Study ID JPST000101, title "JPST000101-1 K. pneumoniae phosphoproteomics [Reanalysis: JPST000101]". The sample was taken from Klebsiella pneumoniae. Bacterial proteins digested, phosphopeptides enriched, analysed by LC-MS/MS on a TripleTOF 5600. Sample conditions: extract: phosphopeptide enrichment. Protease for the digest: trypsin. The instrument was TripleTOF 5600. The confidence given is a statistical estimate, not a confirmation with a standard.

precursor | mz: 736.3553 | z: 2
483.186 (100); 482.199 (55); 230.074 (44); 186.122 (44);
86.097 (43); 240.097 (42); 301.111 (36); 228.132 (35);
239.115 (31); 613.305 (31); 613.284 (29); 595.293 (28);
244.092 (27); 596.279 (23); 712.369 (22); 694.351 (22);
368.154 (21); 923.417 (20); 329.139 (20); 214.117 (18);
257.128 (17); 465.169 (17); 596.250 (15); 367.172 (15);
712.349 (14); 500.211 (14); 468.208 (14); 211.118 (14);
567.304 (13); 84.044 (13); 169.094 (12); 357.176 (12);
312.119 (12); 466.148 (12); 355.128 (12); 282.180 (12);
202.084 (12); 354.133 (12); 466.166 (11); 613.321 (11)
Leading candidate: QQQDLVNDALNVD [strong, 90%]
Mods: none
Monoisotopic mass: 1470.6951 Da
Mass error: +0.7 ppm
Intensity explained: 64%
Order not shown by the fragments: Q3-D4, N7-D13
Peak identities:
b_2 257.128
b_4 500.211
b_5 613.284
b_6 712.369
y_3-H2O 329.139
b_2-H2O 239.115
b_2-NH3 240.097
b_3-H2O 367.172
b_3-NH3 368.154
b_4-H2O 482.199
b_4-NH3 483.186
b_5-H2O 595.293
b_5-NH3 596.279
b_6-H2O 694.351
b_8-H2O 923.417
int VN-CO 186.122
int VN 214.117
int QD 244.092
int QDL 357.176
immonium Q-NH3 84.044
immonium L/I 86.097